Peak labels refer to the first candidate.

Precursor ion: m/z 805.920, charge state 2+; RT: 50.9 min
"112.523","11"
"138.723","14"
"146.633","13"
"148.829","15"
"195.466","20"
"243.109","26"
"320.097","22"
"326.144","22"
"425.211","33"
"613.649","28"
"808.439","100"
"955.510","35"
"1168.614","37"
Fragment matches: b2 at 243.109, b3-H2O at 326.144, b4-H2O at 425.211, y8 at 808.439, y9 at 955.510, y12 at 1168.614
Assignment: NQTVAAAFPGHTAAVR
Assignment confidence: 0.90
Theoretical neutral mass: 1609.8325 Da | Intensity explained: 67% | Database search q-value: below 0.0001 | Organism: Caenorhabditis elegans | Precursor neutral mass: 1609.825 Da | Residues the ladder does not order: N1-Q2, T3-V4, P9-R16

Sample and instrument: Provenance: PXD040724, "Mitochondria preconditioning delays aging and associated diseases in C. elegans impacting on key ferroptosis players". The material is from Caenorhabditis elegans. The study asks whether mild iron depletion, through frataxin silencing or the iron chelator bipyridine, protects C. elegans against hypoxia-, age- and proteotoxicity-induced neuromuscular decline, possibly by counteracting ferroptosis. Proteomics of worm lysates was used to examine the mechanism. Conditions of this sample: material: whole worms; extract: tryptic digest of worm lysate. Peptides were produced with trypsin as the protease. Instrument used: Q Exactive.